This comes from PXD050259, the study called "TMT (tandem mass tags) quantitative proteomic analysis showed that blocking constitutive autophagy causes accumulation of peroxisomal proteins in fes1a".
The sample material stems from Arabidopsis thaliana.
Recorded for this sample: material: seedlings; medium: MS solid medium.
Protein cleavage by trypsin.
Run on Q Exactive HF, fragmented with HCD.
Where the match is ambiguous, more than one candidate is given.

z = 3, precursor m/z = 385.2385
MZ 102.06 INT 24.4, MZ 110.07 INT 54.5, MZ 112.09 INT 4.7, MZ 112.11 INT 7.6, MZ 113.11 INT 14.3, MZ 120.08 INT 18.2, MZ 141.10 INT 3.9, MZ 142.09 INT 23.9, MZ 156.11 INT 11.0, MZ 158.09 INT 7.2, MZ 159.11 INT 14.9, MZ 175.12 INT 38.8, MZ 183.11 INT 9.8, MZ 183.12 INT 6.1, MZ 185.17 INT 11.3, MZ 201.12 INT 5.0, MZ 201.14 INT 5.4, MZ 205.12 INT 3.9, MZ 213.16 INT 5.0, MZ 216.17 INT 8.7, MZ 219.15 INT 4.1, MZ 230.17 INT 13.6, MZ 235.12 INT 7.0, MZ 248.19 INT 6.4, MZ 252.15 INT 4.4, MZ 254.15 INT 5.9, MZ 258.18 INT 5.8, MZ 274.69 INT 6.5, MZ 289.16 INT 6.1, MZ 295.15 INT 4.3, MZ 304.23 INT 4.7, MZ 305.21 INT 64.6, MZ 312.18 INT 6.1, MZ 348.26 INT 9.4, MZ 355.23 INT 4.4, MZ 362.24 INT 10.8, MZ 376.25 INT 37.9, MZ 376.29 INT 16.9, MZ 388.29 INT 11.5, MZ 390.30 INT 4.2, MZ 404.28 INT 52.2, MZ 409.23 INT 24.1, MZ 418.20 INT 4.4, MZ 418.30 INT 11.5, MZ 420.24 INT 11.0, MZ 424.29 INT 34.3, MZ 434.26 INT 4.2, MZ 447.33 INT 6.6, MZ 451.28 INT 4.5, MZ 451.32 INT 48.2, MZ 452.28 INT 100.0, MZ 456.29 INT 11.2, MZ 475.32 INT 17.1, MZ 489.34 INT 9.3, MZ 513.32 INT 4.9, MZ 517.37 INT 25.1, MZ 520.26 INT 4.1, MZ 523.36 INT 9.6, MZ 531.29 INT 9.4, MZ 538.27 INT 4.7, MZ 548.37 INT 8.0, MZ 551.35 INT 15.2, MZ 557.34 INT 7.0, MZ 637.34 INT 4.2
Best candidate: [TMTpro]-VIVEPHR - 0.99
Molecular formula: C46[13C]7H89N13[15N]2O13 | Theoretical neutral mass: 1152.6940 Da | Precursor error: -0.3 ppm | Intensity explained: 36% | Backbone bonds with an ion: 6 of 6
Peaks accounted for:
102.06: imm E
110.07: imm H
112.09: imm R-NH3
158.09: y1-NH3
175.12: y1
205.12: y3++
295.15: y2-NH3
305.21: whole tag
312.18: y2
376.29: a1
404.28: b1
409.23: y3
517.37: b2
520.26: y4-H2O
538.27: y4
637.34: y5